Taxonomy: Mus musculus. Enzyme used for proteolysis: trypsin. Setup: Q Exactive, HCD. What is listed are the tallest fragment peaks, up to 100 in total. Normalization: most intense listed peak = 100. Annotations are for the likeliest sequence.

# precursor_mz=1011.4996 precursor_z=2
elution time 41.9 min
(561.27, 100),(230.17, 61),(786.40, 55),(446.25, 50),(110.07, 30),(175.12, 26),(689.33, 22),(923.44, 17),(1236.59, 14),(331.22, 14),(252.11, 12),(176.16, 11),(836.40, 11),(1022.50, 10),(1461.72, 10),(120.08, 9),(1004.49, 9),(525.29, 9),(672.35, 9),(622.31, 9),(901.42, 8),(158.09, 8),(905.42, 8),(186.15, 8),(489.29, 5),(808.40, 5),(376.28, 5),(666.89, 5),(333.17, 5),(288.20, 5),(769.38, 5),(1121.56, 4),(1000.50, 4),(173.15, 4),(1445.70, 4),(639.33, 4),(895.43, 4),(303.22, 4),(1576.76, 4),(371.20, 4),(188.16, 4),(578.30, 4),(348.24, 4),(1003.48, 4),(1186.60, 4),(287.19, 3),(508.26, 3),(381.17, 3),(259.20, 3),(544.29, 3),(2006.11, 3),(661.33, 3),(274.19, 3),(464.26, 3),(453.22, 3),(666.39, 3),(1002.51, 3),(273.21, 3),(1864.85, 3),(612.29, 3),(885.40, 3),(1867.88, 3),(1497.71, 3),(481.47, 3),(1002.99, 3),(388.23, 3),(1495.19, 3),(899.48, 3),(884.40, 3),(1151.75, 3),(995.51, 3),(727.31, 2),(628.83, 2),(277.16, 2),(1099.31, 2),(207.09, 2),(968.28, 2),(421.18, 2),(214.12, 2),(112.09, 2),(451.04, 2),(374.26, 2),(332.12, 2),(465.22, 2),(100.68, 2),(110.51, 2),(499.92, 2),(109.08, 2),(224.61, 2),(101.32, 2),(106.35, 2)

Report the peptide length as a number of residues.
A total of 15 residues.

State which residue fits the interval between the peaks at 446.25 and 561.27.
The interval measures 115.02 and matches aspartate (D), residue mass 115.03.

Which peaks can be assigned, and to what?
175.12 y1, 274.19 y2, 388.23 y3, 525.29 y4, 639.33 y5, 786.40 y6, 901.42 y7, 1000.50 y8, 1186.60 y10, 1461.72 y12, 1576.76 y13, 331.22 b1, 446.25 b2, 561.27 b3, 689.33 b4, 836.40 b5, 923.44 b6, 1022.50 b7, 1121.56 b8, 1236.59 b9, 1497.71 b11, 158.09 y1-17, 371.20 y3-17, 508.26 y4-17, 622.31 y5-17, 769.38 y6-17, 884.40 y7-17, 905.42 b6-18, 1004.49 b7-18, 303.22 a1, 661.33 a4, 808.40 a5, 895.43 a6, 1002.99 parent-17(2+), 214.12 int. NV, 252.11 int. NH, 465.22 int. NHNV, 110.07 imm(H), 112.09 imm(R-17), 120.08 imm(F), 230.17 whole tag

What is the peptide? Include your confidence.
(tmt)-TDDQFSVVDFNHNVR [secure]